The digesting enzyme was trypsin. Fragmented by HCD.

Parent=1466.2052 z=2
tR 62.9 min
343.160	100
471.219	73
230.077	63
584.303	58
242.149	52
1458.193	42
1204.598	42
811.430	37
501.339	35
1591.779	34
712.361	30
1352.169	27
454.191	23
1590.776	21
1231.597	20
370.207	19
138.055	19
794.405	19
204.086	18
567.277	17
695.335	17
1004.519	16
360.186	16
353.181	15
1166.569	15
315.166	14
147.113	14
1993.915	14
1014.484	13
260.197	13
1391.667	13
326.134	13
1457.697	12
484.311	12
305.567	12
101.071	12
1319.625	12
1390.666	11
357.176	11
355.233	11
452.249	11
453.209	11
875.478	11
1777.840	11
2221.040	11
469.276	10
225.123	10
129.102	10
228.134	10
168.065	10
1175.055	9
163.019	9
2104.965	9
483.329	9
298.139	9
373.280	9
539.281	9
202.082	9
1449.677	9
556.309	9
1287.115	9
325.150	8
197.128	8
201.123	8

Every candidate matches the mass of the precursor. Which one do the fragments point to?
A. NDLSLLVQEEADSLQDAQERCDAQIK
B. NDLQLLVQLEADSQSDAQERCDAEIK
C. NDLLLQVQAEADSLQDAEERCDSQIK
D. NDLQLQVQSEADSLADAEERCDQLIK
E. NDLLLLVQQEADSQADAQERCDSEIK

(D)

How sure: 99%
Marked peaks: 147.113 y1, 260.197 y2, 373.280 y3, 501.339 y4, 875.478 y7, 1004.519 y8, 1204.598 y10, 1319.625 y11, 1390.666 y12, 1590.776 y14, 230.077 b2, 343.160 b3, 471.219 b4, 584.303 b5, 712.361 b6, 811.430 b7, 129.102 y1-H2O, 483.329 y4-H2O, 484.311 y4-NH3, 325.150 b3-H2O, 326.134 b3-NH3, 453.209 b4-H2O, 454.191 b4-NH3, 567.277 b5-NH3, 695.335 b6-NH3, 794.405 b7-NH3, 202.082 a2, 315.166 a3, 556.309 a5, 1457.697 precursor-NH3^2+, 201.123 internal SL, 228.134 internal QV, 242.149 internal LQ, 355.233 internal LQL, 357.176 internal DLQ, 370.207 internal QLQ, 469.276 internal QLQV, 101.071 imm Q, 1391.667 y12 M+1, 1591.779 y14 M+1